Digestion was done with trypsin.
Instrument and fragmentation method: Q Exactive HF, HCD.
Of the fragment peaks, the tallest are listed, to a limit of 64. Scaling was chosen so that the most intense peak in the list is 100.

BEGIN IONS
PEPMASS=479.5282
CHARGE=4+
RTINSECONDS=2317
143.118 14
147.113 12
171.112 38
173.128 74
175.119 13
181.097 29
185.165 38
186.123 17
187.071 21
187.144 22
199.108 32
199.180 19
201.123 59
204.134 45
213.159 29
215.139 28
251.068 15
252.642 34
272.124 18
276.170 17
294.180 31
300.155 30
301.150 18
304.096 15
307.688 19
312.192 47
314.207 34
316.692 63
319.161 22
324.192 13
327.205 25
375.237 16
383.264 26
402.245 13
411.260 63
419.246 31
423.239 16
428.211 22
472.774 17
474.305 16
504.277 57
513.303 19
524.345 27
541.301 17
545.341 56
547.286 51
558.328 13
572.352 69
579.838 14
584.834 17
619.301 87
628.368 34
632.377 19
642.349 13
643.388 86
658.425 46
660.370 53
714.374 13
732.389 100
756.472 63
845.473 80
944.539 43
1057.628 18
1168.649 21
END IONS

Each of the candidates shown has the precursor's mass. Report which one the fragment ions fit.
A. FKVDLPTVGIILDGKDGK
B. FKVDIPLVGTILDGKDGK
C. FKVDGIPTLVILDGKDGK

C, i.e. FKVDGIPTLVILDGKDGK. b and y ions matched: 11 for A, 11 for B and 19 for C.

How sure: 99%
Fragment ions: 147.11 y1, 186.12 y2-H2O, 204.13 y2, 252.64 y5^2, 272.12 int VDG, 276.17 b2, 294.18 int IPT-H2O, 301.15 y3-H2O, 312.19 int IPT, 314.21 int TLV, 319.16 y3, 375.24 b3, 411.26 int PTLV, 419.25 y12^3, 423.24 y8^2, 472.77 y9^2, 504.28 y5, 524.35 int PTLVI, 547.29 b5, 579.84 y11^2, 619.30 y6, 628.37 y12^2, 632.38 a6, 660.37 b6, 714.37 y7-H2O, 732.39 y7, 845.47 y8, 944.54 y9, 1057.63 y10